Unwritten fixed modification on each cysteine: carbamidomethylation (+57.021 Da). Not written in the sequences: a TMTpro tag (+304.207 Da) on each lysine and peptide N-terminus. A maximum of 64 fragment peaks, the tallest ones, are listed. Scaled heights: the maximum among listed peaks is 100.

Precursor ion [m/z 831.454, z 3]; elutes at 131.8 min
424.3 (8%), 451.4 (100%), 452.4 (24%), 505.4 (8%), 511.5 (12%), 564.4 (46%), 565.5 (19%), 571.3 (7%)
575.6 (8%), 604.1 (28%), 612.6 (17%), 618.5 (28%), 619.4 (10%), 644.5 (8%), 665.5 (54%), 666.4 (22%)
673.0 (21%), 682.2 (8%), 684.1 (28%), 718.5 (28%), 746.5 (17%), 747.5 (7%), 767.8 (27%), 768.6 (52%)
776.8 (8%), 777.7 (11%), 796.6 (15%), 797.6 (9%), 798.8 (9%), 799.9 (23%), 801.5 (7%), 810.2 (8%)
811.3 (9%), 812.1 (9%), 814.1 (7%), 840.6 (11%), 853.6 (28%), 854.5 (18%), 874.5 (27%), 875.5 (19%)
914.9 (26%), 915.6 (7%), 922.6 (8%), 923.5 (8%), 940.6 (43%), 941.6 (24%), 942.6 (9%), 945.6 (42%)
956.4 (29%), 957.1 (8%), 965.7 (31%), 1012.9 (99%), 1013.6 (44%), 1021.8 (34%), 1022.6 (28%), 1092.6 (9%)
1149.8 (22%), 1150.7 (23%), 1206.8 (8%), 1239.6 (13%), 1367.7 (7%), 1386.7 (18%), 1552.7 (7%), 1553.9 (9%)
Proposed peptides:
1) SLIQGAFQGCSVSGMTLK 99%
Molecular formula: C96[13C]14H184N24[15N]4O32S2 | Calculated monoisotopic mass: 2491.3424 Da | Share of listed intensity explained: 54% | Backbone bonds with an ion: 13 of 17 | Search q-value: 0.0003
Peak identities:
mz,ion
451.4,y1+
564.4,y2+
665.5,y3+
796.6,y4+
853.6,y5+
940.6,y6+
810.2,y12++
505.4,b2+
618.5,b3+
746.5,b4+
874.5,b6+
1149.8,b8+
575.6,b8++
1206.8,b9+
604.1,b9++
684.1,b10++
1552.7,b12+
914.9,b15++
1021.8,b17++
922.6,y6-H2O+
511.5,b7++ or y7-H2O++
718.5,a4+ or b11-H2O++
452.4,y1+ iso1
565.5,y2+ iso1
619.4,b3+ iso1
666.4,y3+ iso1
747.5,b4+ iso1
797.6,y4+ iso1
854.5,y5+ iso1
875.5,b6+ iso1
941.6,y6+ iso1

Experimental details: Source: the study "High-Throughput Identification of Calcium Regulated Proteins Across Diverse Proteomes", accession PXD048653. Species: Homo sapiens. Sample details: strain: HEK293T; material: cell lysate, soluble fraction after heating; treatment: thermal gradient 42-62 °C (PISA); fraction: 3. Enzyme used for proteolysis: trypsin. The measurements used Orbitrap Eclipse as the mass spectrometer and CID for fragmentation. Low-resolution MS/MS; allow 0.5 m/z on fragment masses.